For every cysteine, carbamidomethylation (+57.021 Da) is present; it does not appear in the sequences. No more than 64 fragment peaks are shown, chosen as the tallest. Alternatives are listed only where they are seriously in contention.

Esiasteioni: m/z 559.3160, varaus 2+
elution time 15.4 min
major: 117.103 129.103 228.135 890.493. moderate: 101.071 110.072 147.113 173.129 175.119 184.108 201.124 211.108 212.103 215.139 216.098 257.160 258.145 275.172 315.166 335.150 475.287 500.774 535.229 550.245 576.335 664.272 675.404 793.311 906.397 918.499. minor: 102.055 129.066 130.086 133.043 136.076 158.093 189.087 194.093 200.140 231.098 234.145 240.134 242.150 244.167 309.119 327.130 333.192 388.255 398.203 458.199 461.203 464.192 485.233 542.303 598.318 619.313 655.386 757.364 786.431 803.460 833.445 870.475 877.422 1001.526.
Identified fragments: y(1) (147.113), y(2) (275.172), y(3) (388.255), y(4) (475.287), y(5) (576.335), y(6) (675.404), y(7) (803.460), y(8) (890.493), b(2) (228.135), b(3) (315.166), y(1)-H2O (129.103), y(1)-NH3 (130.086), y(2)-H2O (257.160), y(2)-NH3 (258.145), y(7)-NH3 (786.431), y(9)-NH3 (1001.526), y(9)-H2O(2+) (500.774), b(2)-NH3 (211.108), a(2) (200.140), Imm-Q (101.071)
Proposed peptide: VQSQVTSIQK
P(correct): 0.99
Not ruled out: none
Error: +3.2 ppm
Matched intensity: 44%
Bonds covered: 8 of 9
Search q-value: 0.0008
Precursor neutral mass: 1116.617 Da
Order not shown by the fragments: V1-Q2

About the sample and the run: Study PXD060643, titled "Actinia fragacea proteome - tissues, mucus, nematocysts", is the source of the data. The sample derives from Actinia fragacea. The proteins underwent trypsin digestion. The measurements used Q Exactive HF as the mass spectrometer and HCD for fragmentation.